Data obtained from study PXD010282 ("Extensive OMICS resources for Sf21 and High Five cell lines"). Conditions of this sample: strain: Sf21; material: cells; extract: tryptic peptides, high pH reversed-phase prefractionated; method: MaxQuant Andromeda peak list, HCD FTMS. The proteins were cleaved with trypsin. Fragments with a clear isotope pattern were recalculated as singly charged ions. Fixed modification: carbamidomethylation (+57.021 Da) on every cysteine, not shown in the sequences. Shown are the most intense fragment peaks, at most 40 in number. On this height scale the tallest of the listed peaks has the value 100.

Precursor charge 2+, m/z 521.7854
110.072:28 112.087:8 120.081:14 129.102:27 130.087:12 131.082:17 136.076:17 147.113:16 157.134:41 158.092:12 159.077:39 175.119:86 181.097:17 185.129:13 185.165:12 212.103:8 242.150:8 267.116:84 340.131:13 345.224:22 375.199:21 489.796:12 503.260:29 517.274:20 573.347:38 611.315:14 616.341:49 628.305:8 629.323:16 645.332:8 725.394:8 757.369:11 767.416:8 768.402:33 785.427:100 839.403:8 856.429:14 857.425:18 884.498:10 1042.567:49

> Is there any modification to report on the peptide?
No, nothing to report.

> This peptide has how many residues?
It contains 9 residues.

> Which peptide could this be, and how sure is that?
SAVPDEIRR (confidence 99%)

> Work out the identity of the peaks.
R-NH3 immonium (112.087), a(2) (131.082), y(1)-NH3 (158.092), b(2) (159.077), y(1) (175.119), y(4) (573.347), int(PDEIR) (611.315), y(6)-H2O (767.416), y(6)-NH3 (768.402), y(6) (785.427), y(7) (884.498), prec (1042.567)

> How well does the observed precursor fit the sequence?
m/z (calc) = 521.7856; error = -0.4 ppm.

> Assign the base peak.
m/z 785.427 = y(6); the last 6 residues (PDEIRR), charge 1+.

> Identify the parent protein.
SFRICE_003104 (SFRICE_003104, A0A2H1VGH5, Spodoptera frugiperda), residues 150 to 158 (shared; other genes: 1).